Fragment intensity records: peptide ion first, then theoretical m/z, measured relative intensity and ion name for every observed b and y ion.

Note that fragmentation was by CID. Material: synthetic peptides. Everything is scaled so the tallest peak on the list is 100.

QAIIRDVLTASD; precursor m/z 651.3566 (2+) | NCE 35
221.077	30	y2
292.114	20	y3
313.187	13	b3
393.162	40	y4
426.271	7	b4
506.246	50	y5
541.322	53	b10 2+
551.809	7	y10 2+
582.372	7	b5
584.838	63	b11 2+
605.314	7	y6
697.399	7	b6
796.468	40	b7
876.442	13	y8
909.552	100	b8
989.526	23	y9
1010.599	53	b9
1081.636	37	b10
1102.610	13	y10

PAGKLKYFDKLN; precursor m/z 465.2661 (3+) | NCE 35
133.061	2	y1
169.097	13	b2
226.119	4	b3
246.145	4	y2
298.200	40	b6 2+
318.671	2	y5 2+
354.214	10	b4
374.240	8	y3
379.732	22	b7 2+
400.203	13	y6 2+
453.266	66	b8 2+
489.267	19	y4
510.779	8	b9 2+
520.792	6	y8 2+
574.827	24	b10 2+
584.840	4	y9 2+
595.393	15	b6
613.351	91	y10 2+
631.369	37	b11 2+
636.335	35	y5
648.869	100	y11 2+
758.456	1	b7
799.398	26	y6
905.524	1	b8
927.493	2	y7
1020.551	2	b9
1040.578	2	y8

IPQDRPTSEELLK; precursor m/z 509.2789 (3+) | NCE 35
577.278	5	b10 2+
594.317	10	y10 2+
633.820	5	b11 2+
658.346	30	y11 2+
707.383	100	b6

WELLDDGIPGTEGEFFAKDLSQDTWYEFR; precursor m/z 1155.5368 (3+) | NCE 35
429.213	2	b3
657.324	1	b5
772.351	1	b6
829.373	3	b7
901.420	3	y6
942.457	8	b8
1016.447	2	y7
1069.995	3	y17 2+
1213.550	2	y20 2+
1231.538	2	y9
1262.077	100	y21 2+
1318.619	3	y22 2+
1344.622	1	y10
1347.130	12	y23 2+
1404.643	8	y24 2+
1459.649	1	y11
1462.156	13	y25 2+
1518.698	9	y26 2+
1575.241	7	y27 2+

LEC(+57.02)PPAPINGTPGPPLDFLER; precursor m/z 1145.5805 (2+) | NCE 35
417.246	1	y3
564.314	15	y4
668.307	11	b6
679.341	2	y5
811.930	2	y15 2+
878.444	5	b8
889.478	1	y7
895.975	2	y17 2+
944.502	100	y18 2+
986.531	10	y8
992.487	4	b9
1024.517	31	y19 2+
1043.552	4	y9
1049.508	2	b10
1089.038	2	y20 2+
1140.605	4	y10
1241.652	4	y11
1298.674	10	y12
1304.630	3	b13
1412.717	12	y13
1611.820	1	b16
1622.854	43	y15
1693.891	1	y16
1726.847	3	b17
1790.944	4	y17
1887.996	3	y18
1986.999	2	b19

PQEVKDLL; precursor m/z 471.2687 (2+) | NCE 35
226.119	49	b2
245.186	12	y2
294.192	3	y5 2+
349.179	14	b6 2+
355.161	29	b3
358.713	5	y6 2+
360.213	2	y3
405.721	100	b7 2+
422.742	7	y7 2+
454.230	56	b4
488.308	16	y4
582.325	17	b5
587.376	25	y5
697.352	16	b6
716.419	74	y6
810.436	21	b7
844.477	13	y7